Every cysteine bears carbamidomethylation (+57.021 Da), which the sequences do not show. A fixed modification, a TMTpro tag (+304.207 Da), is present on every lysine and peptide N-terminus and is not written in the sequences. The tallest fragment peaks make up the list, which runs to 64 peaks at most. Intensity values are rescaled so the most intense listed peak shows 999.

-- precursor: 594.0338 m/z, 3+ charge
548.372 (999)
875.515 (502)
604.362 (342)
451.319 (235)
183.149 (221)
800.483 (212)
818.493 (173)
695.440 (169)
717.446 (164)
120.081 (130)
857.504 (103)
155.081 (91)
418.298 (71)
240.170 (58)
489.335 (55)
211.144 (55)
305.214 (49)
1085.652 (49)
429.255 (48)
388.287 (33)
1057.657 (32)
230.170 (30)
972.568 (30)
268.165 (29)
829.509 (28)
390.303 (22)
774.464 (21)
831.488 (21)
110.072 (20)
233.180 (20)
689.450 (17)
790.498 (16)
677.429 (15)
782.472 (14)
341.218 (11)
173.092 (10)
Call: LADLTGPIFPK
Reliability: 99%
Modified residues: only the fixed ones; Molecular formula: C72[13C]14H140N14[15N]4O21; Calculated mass: 1779.0792 Da; Mass error: +0.2 ppm; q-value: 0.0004; Residues the ladder does not order: none
Peaks accounted for:
548.372 (999) (y(2))
875.515 (502) (b(6))
604.362 (342) (b(3))
451.319 (235) (y(1))
183.149 (221) (int PI-CO)
800.483 (212) (b(5)-H2O)
818.493 (173) (b(5))
695.440 (169) (y(3))
717.446 (164) (b(4))
120.081 (130) (imm. F)
857.504 (103) (b(6)-H2O)
155.081 (91) (int GP)
418.298 (71) (b(1))
240.170 (58) (n/a)
489.335 (55) (b(2))
211.144 (55) (int PI)
305.214 (49) (cleaved tag)
1085.652 (49) (b(8))
429.255 (48) (n/a)
388.287 (33) (n/a)
1057.657 (32) (a(8))
230.170 (30) (n/a)
972.568 (30) (b(7))
268.165 (29) (int GPI)
829.509 (28) (n/a)
390.303 (22) (a(1))
774.464 (21) (n/a)
831.488 (21) (n/a)
110.072 (20) (n/a)
233.180 (20) (n/a)
689.450 (17) (a(4))
790.498 (16) (a(5))
677.429 (15) (y(3)-H2O)
782.472 (14) (n/a)
341.218 (11) (n/a)
173.092 (10) (n/a)

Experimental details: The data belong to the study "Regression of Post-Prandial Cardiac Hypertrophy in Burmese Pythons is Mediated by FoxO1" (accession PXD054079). Organism: Python bivittatus. Recorded for this sample: material: heart ventricle tissue; mixed: pooled feeding timepoints (TMT multiplex). The sample was digested using trypsin. The instrument used was Q Exactive HF-X. The software merged each recognised isotope cluster into one peak at charge 1.